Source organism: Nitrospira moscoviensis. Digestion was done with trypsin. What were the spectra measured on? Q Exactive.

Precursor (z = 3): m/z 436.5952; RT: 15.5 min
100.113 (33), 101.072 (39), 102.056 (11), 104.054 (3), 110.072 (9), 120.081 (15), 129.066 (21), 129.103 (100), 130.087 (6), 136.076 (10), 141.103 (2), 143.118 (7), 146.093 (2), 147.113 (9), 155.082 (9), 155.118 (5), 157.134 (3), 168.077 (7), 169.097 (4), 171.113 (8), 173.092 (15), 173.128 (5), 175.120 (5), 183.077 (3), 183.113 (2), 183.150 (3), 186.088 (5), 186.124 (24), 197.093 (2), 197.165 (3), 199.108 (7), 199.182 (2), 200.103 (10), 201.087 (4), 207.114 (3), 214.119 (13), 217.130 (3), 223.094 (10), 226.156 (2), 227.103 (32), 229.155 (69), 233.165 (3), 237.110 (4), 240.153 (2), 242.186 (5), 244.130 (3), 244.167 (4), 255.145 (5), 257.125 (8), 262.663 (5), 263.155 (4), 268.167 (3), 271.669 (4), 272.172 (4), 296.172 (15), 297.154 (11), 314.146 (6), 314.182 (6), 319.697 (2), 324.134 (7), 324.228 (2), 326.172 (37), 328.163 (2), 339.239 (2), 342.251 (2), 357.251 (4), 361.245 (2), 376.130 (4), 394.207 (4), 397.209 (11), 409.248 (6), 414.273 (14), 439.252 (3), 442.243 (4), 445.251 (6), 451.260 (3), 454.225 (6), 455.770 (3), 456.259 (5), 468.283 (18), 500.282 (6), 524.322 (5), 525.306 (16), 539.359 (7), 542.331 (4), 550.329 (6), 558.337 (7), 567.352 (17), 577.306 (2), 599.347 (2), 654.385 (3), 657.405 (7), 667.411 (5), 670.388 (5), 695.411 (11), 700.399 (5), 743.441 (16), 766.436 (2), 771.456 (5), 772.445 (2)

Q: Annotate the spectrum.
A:
ion	m/z
y2	229.155
Imm-Q	101.072
int(PEV)	326.172
b4	468.283
b5	567.352
y5-NH3	525.306
y4	414.273
int(PEVA)	397.209
b7	695.411
Imm-E	102.056
int(AGA)	200.103
int(GAQ)	257.125
a5	539.359
int(QGK)	314.182
int(GAQG)	314.146
b5-NH3	550.329
y7	670.388
b2	242.186
a7	667.411
y5-NH3 2+	263.155
y5 2+	271.669
y3	357.251
y5	542.331
b4-NH3	451.260
precursor 2+	654.385
int(LPEV)	439.252
b6 2+	319.697
b3	339.239
int(AGAQ)	328.163

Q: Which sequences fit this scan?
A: KLPEVAGAQGKPL
Certainty: 0.99
Lower-ranked matches: none found